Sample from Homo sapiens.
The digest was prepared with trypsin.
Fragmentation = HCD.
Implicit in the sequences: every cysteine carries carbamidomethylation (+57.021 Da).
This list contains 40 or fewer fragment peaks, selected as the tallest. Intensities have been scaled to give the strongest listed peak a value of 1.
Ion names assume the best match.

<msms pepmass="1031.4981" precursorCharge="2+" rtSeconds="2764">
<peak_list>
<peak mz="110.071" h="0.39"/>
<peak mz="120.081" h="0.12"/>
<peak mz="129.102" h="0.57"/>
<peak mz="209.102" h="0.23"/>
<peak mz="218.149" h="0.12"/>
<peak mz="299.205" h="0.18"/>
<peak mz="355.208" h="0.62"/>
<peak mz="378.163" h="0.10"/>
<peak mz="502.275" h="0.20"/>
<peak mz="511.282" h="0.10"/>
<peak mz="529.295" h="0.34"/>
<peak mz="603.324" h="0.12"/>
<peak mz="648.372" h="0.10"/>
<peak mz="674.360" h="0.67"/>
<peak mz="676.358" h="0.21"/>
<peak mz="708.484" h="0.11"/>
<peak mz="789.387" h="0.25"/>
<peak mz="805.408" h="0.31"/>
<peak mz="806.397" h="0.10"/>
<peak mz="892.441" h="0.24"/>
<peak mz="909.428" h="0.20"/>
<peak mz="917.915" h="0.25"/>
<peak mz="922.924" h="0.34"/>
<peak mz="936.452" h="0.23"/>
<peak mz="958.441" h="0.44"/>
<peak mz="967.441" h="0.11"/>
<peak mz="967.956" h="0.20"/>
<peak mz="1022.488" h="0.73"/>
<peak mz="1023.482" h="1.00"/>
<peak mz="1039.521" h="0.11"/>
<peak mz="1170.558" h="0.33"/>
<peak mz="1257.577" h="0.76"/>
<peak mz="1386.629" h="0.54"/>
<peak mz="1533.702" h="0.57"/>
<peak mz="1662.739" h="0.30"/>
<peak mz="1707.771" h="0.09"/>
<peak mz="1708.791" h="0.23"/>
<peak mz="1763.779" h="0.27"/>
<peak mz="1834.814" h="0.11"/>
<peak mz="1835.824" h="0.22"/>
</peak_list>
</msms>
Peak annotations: 218.149 = y2 +AK | 355.208 = y3 +H | 502.275 = y4 +F | 603.324 = y5 +T | 674.360 = y6 +A | 789.387 = y7 +D | 936.452 = y8 +F | 1023.482 = y9 +S | 1170.558 = y10 +F | 1257.577 = y11 +S | 1386.629 = y12 +E | 1533.702 = y13 +F | 1662.739 = y14 +E | 1763.779 = y15 +T | 1834.814 = y16 +A | 917.915 = y16^2 | 967.441 = y17^2 +V | 299.205 = b3 +KVA | 529.295 = b5 +TE | 676.358 = b6 +F | 805.408 = b7 +E | 892.441 = b8 +S | 1039.521 = b9 +F | 1707.771 = b15 | 922.924 = b16^2 +H | 958.441 = b17^2 +A | 129.102 = y1-H2O | 511.282 = b5-H2O | 648.372 = a6 | 1022.488 = precursor-H2O^2 | 209.102 = int HA | 378.163 = int TEF | 110.071 = Imm-H | 120.081 = Imm-F | 1835.824 = y16 13C
Candidate: KVATEFESFSFDATFHAK
Posterior probability: 0.99
PTMs: none | Matched intensity: 93% | Organism: Homo sapiens | Precursor neutral mass: 2060.982 Da | Residues whose order the peaks leave open: none